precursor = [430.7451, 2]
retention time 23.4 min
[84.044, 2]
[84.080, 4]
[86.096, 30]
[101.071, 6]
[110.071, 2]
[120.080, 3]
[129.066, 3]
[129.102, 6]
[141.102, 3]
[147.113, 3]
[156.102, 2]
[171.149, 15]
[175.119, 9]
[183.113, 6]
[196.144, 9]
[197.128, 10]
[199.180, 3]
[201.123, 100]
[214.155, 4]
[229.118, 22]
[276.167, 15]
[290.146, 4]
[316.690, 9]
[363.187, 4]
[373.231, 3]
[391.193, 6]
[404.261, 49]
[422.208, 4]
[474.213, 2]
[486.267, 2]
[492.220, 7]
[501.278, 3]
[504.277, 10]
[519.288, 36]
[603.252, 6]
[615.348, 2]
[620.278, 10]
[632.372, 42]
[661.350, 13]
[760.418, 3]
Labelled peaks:
147.11,y1
404.26,y3
519.29,y4
632.37,y5
316.69,y5^2
373.23,y6^2
229.12,b2
129.10,y1-H2O
501.28,y4-H2O
615.35,y5-NH3
201.12,a2
486.27,internal LDTR
84.08,immonium K-NH3
86.10,immonium L/I
Potential peptides: {"DLLDTRK": "99%"}
Modified residues: none
Theoretical neutral mass: 859.4763 Da
Mass error: -0.8 ppm
Explained intensity: 66%
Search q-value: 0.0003
Neutral mass: 859.476 Da
Order not shown by the fragments: T5-R6

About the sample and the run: Sample source (organism): Prevotella intermedia ATCC 25611 = DSM 20706. Proteolysis was carried out with trypsin. Analysis was carried out on Orbitrap Fusion Lumos.